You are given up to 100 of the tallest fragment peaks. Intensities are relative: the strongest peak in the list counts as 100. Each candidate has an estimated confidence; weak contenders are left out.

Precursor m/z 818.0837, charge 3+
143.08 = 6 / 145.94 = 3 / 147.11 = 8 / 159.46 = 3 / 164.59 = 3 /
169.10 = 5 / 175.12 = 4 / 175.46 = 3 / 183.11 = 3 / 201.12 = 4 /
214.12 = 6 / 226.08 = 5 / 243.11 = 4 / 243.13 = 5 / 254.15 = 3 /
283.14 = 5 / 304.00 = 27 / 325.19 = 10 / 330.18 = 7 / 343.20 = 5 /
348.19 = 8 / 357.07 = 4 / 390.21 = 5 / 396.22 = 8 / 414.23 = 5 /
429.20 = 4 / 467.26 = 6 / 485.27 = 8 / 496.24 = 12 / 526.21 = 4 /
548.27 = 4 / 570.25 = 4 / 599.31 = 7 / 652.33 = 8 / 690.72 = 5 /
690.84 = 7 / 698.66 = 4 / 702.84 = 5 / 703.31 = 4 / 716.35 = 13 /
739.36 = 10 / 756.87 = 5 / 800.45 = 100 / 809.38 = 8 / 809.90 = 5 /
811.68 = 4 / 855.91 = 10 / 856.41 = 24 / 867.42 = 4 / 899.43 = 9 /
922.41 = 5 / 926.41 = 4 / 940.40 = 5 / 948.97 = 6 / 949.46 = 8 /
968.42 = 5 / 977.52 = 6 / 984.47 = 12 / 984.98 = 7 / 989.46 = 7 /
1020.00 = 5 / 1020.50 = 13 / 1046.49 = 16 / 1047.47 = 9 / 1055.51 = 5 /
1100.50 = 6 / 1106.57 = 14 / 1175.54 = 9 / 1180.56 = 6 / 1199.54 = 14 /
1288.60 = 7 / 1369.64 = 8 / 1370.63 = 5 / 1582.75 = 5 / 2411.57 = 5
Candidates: {"AAASLAAVSGAAAAGLGSAQPAEM[Oxidation]GAHK": "very high"}
Modifications: oxidation on M24
Calculated mass: 2451.2176 Da
Explained intensity: 25%
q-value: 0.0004
Protein: Interferon regulatory factor 2 binding protein 2 (IRF2BP2, G3MXD0)
Taxon: Bos taurus
Stretches of unproven order: S4-L5, G10-A11, G15-L16, G17-S18, P21-H27
Peak identities:
147.11	y1
856.41	y8
984.47	y9
1055.51	y10
1199.54	y12
1369.64	y14
1582.75	y17
855.91	y19^2
899.43	y20^2
948.97	y21^2
1020.00	y23^2
143.08	b2
214.12	b3
414.23	b5
485.27	b6
283.14	b4-H2O
396.22	b5-H2O
467.26	b6-H2O

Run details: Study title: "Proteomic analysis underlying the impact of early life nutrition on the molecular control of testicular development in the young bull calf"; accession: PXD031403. Material from Bos taurus was analysed. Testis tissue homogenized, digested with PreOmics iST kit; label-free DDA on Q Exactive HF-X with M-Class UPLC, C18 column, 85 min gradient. The sample: material: testes parenchyma. Enzyme used for proteolysis: trypsin. Fragmentation was carried out by HCD.